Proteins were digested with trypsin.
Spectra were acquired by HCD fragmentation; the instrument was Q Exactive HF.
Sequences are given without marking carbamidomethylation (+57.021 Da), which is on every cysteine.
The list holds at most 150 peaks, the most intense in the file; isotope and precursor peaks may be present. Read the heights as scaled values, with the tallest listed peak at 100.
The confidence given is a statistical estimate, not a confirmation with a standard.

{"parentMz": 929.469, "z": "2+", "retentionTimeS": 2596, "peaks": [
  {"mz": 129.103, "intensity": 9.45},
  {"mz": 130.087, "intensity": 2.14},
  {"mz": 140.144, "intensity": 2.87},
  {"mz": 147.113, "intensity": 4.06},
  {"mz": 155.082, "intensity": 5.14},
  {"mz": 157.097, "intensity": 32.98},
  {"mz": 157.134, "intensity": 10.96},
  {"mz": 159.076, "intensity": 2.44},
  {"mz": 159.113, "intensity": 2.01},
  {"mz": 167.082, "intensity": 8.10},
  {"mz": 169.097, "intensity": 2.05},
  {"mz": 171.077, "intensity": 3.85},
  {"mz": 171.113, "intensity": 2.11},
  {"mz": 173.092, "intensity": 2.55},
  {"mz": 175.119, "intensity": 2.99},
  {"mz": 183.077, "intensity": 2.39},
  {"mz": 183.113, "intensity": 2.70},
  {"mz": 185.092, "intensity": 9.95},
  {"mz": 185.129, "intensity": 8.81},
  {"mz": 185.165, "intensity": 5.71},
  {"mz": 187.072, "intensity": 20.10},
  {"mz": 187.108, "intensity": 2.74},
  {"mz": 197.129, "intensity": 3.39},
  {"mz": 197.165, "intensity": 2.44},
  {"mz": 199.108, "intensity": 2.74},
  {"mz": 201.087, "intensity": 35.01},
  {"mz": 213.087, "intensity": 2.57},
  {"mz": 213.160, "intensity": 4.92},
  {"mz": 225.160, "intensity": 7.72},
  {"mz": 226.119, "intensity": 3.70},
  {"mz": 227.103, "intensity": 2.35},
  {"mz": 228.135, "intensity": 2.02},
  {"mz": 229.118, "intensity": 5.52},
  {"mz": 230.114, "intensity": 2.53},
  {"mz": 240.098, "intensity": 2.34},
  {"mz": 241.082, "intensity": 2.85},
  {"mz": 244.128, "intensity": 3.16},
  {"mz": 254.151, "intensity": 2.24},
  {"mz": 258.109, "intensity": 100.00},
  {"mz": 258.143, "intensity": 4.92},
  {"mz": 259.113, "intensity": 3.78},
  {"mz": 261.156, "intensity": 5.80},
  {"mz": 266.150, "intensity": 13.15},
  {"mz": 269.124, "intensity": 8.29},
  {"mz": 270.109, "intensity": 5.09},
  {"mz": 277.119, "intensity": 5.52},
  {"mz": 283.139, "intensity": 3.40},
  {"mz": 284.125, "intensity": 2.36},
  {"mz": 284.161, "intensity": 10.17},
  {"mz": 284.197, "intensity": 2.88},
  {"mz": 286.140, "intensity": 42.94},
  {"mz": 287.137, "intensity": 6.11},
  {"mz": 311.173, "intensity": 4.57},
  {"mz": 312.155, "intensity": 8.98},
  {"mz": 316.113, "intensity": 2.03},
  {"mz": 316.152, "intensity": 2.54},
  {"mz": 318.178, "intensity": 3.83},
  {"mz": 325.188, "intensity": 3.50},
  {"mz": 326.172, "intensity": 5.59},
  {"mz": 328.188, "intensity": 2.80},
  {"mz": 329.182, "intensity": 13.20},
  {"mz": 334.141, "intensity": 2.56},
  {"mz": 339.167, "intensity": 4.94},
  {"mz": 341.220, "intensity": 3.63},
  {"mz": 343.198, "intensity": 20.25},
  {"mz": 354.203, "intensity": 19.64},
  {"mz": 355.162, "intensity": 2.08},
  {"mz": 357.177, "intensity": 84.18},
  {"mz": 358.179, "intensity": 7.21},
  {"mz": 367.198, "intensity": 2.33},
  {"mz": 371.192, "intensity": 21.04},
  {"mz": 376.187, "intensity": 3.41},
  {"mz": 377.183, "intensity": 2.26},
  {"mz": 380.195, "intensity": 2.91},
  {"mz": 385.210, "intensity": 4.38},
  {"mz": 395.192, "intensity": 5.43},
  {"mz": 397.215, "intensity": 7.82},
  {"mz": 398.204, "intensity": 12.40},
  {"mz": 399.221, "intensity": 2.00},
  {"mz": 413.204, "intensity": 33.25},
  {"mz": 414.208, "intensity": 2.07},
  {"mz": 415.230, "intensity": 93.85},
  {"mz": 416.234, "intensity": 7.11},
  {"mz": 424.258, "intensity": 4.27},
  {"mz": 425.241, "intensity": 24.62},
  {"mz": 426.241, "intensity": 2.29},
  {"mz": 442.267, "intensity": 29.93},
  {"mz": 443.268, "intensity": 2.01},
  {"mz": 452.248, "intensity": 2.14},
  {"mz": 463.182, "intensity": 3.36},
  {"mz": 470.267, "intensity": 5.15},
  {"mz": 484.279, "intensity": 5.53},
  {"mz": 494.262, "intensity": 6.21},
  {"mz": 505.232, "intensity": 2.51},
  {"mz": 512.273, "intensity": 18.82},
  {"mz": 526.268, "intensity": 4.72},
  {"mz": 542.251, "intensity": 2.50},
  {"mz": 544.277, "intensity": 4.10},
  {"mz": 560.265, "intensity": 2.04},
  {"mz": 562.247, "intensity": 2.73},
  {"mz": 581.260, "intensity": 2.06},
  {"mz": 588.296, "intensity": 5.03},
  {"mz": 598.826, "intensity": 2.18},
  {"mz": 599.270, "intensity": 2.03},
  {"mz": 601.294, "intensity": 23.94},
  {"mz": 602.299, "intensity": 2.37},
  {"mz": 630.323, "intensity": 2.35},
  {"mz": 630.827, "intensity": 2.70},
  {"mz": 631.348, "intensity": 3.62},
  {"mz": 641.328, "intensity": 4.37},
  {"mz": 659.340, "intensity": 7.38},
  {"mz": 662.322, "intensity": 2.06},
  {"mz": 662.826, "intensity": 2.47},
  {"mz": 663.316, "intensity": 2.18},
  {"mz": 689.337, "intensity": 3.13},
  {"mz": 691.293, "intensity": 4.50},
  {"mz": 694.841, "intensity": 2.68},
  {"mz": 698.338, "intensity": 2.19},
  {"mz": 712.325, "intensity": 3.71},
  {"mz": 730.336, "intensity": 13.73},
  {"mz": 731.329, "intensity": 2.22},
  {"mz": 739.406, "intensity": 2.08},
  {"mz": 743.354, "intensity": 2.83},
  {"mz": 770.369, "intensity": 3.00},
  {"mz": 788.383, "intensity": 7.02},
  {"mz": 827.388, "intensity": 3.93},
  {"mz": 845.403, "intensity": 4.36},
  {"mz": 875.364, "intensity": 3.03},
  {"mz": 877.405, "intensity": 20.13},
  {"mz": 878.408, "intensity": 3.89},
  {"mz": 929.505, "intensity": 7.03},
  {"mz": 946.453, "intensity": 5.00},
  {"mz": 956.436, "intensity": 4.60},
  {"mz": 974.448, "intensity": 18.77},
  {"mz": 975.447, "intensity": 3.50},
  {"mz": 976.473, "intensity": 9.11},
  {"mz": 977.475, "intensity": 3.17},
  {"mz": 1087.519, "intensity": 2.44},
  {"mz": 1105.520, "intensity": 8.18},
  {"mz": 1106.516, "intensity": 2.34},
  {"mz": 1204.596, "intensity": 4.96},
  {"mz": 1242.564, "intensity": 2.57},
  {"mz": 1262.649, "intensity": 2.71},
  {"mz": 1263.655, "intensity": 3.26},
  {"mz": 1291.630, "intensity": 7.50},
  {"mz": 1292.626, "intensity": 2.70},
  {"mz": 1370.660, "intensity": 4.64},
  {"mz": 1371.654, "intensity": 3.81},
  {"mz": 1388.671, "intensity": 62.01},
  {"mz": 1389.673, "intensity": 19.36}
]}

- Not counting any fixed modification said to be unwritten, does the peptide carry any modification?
  No, none to report.

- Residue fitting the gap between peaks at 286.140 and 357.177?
  They sit 71.037 apart, and that matches alanine (A) (residue mass 71.037).

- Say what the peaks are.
  y1 +K = 147.113, y2 +N = 261.156, y3 +G = 318.178, y4 +P = 415.230, y5 +E = 544.277, y6 +G = 601.294, y7 +E = 730.336, y8 +F = 877.405, y9 +V = 976.473, y10 +E = 1105.520, y11 +V = 1204.596, y13 +PS = 1388.671, y13 2+ = 694.841, b2 +VG = 157.097, b3 +E = 286.140, b4 +A = 357.177, y1-NH3 = 130.087, y2-NH3 = 244.128, y4-NH3 = 398.204, y5-H2O = 526.268, y7-H2O = 712.325, y13-H2O = 1370.660, b4-H2O = 339.167, b5-H2O = 452.248, a2 = 129.103, a3 = 258.143, a4 = 329.182, int(PG) = 155.082, int(AI-CO) = 157.134, int(GE-CO) = 159.076, int(SV-CO) = 159.113, int(PS-H2O) = 167.082, int(SV-H2O) = 169.097, int(EA-CO) = 173.092, int(EA-H2O) = 183.077, int(PS) = 185.092, int(AI) = 185.129, int(GE) = 187.072, int(SV) = 187.108, int(EP-CO) = 199.108, int(EA) = 201.087, int(EP) = 227.103, int(VE) = 229.118, int(GEA-H2O) = 240.098, int(GEA) = 258.109, int(PSV-H2O) = 266.150, int(PGN) = 269.124, int(FE) = 277.119, int(GEP) = 284.125, int(PSV) = 284.161, int(EGE) = 316.113, int(SVE) = 316.152, int(VEV) = 328.188, int(FEG) = 334.141, int(EVF-H2O) = 358.179, int(GEAI) = 371.192, int(EVF) = 376.187, int(PSVE) = 413.204, int(FEGE) = 463.182, int(EVFE) = 505.232, int(PSVEV) = 512.273, int(PSVEVF) = 659.340, int(GEA) iso1 = 259.113, int(PSVE) iso1 = 414.208, y4 iso1 = 416.234, y6 iso1 = 602.299, y8 iso1 = 878.408, y9 iso1 = 977.475, y10 iso1 = 1106.516, y13-H2O iso1 = 1371.654, y13 iso1 = 1389.673

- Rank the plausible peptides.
  1. VGEAIPSVEVFEGEPGNK (99%)

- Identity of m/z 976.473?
  It is y9 at m/z 976.473: the last 9 residues (VFEGEPGNK), charge 1+.

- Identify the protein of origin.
  Peroxiredoxin-5 (A0ABI7YRC6), residues 4 to 21.

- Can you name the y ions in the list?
  y1, y2, y3, y4, y5, y6, y7, y8, y9, y10, y11 and y13.

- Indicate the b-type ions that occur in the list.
  b2, b3 and b4.